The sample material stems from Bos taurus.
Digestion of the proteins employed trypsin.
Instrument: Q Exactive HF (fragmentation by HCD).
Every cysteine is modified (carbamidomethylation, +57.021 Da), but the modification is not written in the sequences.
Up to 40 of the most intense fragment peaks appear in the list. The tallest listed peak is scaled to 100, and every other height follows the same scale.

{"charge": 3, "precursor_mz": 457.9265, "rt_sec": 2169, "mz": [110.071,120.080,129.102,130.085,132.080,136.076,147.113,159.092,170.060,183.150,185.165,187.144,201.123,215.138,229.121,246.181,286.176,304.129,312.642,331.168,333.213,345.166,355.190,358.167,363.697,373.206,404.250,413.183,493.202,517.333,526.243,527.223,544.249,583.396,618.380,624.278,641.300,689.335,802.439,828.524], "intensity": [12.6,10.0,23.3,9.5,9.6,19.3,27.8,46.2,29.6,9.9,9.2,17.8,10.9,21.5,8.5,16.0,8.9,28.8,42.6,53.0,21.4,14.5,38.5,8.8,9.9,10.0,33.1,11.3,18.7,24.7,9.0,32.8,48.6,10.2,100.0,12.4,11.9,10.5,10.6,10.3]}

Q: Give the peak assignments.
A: y1 at 147.113, y2 at 246.181, y3 at 333.213, y4 at 404.250, y5 at 517.333, y6 at 618.380, y8 at 828.524, b4 at 544.249, b5 at 641.300, y1-H2O at 129.102, y1-NH3 at 130.085, b3-NH3 at 413.183, b4-H2O at 526.243, b4-NH3 at 527.223, b5-NH3 at 624.278, b5-NH3 2+ at 312.642, internal LT-CO at 187.144, internal LT at 215.138, internal TLA at 286.176, internal TLAS at 373.206, W immonium at 159.092

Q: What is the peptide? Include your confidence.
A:
1. WDKNPLTLASVK (high)

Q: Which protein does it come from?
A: PGM2 protein (PGM2, A6QQ11), residues 40 to 51.

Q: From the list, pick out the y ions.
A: y1, y2, y3, y4, y5, y6 and y8.

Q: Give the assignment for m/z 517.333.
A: m/z 517.333 represents y5, namely the last 5 residues (LASVK), charge 1+.

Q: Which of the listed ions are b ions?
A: b4 and b5.